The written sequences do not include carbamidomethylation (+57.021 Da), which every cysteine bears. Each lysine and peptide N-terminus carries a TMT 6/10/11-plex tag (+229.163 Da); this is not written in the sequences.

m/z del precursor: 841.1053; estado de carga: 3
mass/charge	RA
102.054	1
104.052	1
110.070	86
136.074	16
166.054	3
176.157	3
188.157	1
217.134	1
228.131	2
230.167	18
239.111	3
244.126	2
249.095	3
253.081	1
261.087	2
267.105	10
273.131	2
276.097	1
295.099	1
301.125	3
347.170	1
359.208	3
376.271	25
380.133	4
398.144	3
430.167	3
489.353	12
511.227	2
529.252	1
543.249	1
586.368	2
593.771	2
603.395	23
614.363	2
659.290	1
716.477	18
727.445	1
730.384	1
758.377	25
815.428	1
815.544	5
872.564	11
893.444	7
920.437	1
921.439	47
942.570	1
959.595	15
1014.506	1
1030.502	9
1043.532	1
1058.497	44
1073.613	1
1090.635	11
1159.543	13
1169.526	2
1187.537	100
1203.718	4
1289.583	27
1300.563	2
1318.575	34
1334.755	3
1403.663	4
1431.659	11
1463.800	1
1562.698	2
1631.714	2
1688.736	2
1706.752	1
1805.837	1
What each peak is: y1 +K 376.271 | y2 +L 489.353 | y3 +N 603.395 | y4 +I 716.477 | y5 +V 815.544 | y6 +G 872.564 | y7 +S 959.595 | y8 +M 1090.635 | y9 +I 1203.718 | y10 +M 1334.755 | y11 +E 1463.800 | b1 +E 359.208 | b5 758.377 | b6 +Y 921.439 | b7 +H 1058.497 | b8 +E 1187.537 | b9 +M 1318.575 | b10 +I 1431.659 | b11 +M 1562.698 | b13 +SG 1706.752 | y3-NH3 586.368 | y7-NH3 942.570 | y8-NH3 1073.613 | b8-H2O 1169.526 | b9-H2O 1300.563 | b12-H2O 1631.714 | b13-H2O 1688.736 | a5 730.384 | a6 893.444 | a7 1030.502 | a8 1159.543 | a10 1403.663 | internal IN 228.131 | internal HE-CO 239.111 | internal SGV 244.126 | internal HE-H2O 249.095 | internal EM 261.087 | internal HE 267.105 | internal YH-CO 273.131 | internal MSG 276.097 | internal YH 301.125 | internal HEM-H2O 380.133 | internal HEM 398.144 | internal YHE 430.167 | internal HEMI 511.227 | internal LYHE 543.249 | Imm-E 102.054 | Imm-M 104.052 | Imm-H 110.070 | Imm-Y 136.074 | whole tag 230.167
Top hit: EGNDLYHEMIMSGVINLK
Match probability: 0.99
Modified residues: only the fixed ones; Formula: C105[13C]8H183N25[15N]2O33S2; Monoisotopic mass: 2520.3122 Da; Precursor mass error: -7.2 ppm; Protein match: ATP synthase subunit beta (NEMVEDRAFT_v1g230667, A7SPP0); Organism: Nematostella vectensis; Order taken from the database: G2-L5

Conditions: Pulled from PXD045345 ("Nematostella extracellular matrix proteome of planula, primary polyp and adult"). The sample was sourced from Nematostella vectensis. Sample conditions: material: decellularized mesoglea (extracellular matrix). Protease for the digest: trypsin. Instrument used: Q Exactive.